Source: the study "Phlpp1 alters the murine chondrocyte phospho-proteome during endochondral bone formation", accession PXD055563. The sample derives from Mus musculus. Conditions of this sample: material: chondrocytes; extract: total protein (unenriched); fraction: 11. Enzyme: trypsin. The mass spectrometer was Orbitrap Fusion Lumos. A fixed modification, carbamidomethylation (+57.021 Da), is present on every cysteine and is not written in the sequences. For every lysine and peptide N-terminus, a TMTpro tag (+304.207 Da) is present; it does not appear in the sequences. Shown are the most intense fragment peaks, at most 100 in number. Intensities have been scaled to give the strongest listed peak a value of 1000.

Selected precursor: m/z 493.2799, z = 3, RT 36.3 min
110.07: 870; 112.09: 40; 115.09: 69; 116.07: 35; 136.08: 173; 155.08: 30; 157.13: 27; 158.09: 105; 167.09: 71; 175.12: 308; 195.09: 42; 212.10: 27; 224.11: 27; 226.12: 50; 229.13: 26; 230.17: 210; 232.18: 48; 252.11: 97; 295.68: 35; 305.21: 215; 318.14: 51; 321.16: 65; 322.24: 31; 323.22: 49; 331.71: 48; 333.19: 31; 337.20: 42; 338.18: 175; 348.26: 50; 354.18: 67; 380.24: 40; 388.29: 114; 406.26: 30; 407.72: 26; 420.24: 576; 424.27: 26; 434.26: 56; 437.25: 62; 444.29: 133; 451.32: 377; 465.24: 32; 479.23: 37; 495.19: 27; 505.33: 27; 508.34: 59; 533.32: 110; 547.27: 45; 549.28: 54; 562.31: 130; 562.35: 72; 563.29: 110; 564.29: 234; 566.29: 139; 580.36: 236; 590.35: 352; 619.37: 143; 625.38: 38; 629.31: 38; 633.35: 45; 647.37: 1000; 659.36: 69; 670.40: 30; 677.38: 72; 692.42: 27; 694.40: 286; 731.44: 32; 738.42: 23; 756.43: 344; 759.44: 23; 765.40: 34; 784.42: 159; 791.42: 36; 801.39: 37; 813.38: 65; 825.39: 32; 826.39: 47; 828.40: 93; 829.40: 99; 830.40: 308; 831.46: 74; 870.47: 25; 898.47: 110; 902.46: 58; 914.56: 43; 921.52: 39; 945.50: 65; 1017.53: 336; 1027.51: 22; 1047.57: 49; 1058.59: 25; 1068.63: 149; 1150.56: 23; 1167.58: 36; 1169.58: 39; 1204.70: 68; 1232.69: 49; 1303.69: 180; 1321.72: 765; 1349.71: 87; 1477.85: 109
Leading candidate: DIGGHNEK (0.99)
Chemical formula: C51[13C]14H106N14[15N]4O20 | Calculated monoisotopic mass: 1476.8182 Da | Mass error: -0.2 ppm | Share of listed intensity explained: 45% | Cleavages seen: 7 of 7 | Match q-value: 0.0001 | Organism: Mus musculus | Precursor neutral mass: 1476.818 Da | Order not shown by the fragments: none
Fragment annotation: 110.07 imm(H); 252.11 int GGH; 305.21 cleaved tag; 407.72 y4-NH3++; 420.24 b1+; 451.32 y1+; 505.33 a2+; 533.32 b2+; 562.35 a3+; 580.36 y2+; 590.35 b3+; 619.37 a4+; 647.37 b4+; 677.38 y3-NH3+; 694.40 y3+; 756.43 a5+; 784.42 b5+; 831.46 y4+; 870.47 y5-H2O+; 898.47 b6+; 945.50 y6+; 1027.51 b7+; 1058.59 y7+